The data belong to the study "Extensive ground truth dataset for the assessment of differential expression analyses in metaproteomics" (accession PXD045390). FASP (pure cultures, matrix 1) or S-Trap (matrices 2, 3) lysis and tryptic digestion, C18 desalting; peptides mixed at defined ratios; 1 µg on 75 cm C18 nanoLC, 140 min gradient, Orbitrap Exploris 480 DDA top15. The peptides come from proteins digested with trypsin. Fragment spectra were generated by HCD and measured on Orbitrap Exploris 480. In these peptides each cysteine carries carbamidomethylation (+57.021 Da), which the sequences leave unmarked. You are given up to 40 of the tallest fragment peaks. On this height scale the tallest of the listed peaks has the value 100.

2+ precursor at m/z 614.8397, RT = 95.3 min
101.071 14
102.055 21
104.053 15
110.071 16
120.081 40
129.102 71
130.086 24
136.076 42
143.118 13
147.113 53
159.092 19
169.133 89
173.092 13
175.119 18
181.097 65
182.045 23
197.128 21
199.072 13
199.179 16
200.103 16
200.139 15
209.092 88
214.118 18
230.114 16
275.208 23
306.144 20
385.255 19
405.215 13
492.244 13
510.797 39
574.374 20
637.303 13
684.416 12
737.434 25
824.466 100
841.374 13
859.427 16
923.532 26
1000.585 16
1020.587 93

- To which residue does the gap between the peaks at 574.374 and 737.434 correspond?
  Subtraction gives 163.060, which matches the residue mass of tyrosine (Y) (163.063).

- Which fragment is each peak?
  147.113 [y1 +K]; 275.208 [y2 +K]; 574.374 [y4 +WL]; 737.434 [y5 +Y]; 824.466 [y6 +S]; 923.532 [y7 +V]; 1020.587 [y8 +P]; 510.797 [y8++]; 209.092 [b2 +[Gln->pyro-Glu]-QP]; 306.144 [b3 +P]; 405.215 [b4 +V]; 492.244 [b5 +S]; 129.102 [y1-H2O]; 130.086 [y1-NH3]; 637.303 [b6-H2O]; 181.097 [a2]; 169.133 [PV-CO internal]; 197.128 [PV internal]; 101.071 [Q immonium]; 136.076 [Y immonium]; 159.092 [W immonium]

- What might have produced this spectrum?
  [Gln->pyro-Glu]-QPPVSYWLKK
How sure: firm